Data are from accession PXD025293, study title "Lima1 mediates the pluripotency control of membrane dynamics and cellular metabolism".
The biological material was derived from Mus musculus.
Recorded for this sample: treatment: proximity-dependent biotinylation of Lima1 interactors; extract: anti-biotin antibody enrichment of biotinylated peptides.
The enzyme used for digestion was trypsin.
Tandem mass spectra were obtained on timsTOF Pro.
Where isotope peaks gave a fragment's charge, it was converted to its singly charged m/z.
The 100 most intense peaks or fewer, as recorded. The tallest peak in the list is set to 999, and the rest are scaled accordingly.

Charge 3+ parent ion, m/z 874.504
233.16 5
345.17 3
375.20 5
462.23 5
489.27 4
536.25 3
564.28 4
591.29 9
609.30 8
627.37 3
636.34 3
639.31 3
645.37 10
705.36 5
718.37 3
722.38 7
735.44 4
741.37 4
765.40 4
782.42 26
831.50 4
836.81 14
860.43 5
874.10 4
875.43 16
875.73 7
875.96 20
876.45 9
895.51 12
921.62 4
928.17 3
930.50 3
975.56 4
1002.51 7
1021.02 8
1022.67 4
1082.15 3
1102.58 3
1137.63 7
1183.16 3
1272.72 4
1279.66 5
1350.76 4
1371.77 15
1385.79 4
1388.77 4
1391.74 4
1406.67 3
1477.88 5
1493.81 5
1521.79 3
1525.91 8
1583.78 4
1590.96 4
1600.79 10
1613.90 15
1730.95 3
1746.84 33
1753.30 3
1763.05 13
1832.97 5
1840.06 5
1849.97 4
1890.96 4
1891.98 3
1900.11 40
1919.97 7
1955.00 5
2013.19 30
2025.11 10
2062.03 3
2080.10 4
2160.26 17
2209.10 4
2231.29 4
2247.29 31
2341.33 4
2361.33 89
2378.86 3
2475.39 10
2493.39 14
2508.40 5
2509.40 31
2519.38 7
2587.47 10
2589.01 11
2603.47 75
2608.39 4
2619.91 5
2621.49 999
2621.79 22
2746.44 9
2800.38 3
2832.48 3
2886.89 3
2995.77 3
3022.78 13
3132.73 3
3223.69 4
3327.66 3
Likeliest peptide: IFNSFLHTALKVLEILHRVNEK (0.90)
Mods: none
Matched intensity: 73%
Order not fixed by the main ion series: K11-V12, V19-E21
Assignments: 233.16 a2, 375.20 b3, 462.23 b4, 489.27 y4, 591.29 b5-18, 609.30 b5, 645.37 y5, 705.36 b6-17, 722.38 b6, 765.40 y6-17, 782.42 y6, 831.50 y14^2+, 836.81 y21^3+, 895.51 y7, 1137.63 y9, 1371.77 b12, 1477.88 y12, 1590.96 y13, 1613.90 b14, 1763.05 y15, 1840.06 b16, 1900.11 y16, 2013.19 y17, 2160.26 y18, 2247.29 y19, 2361.33 y20, 2475.39 b21, 2508.40 y21, 2621.49 parent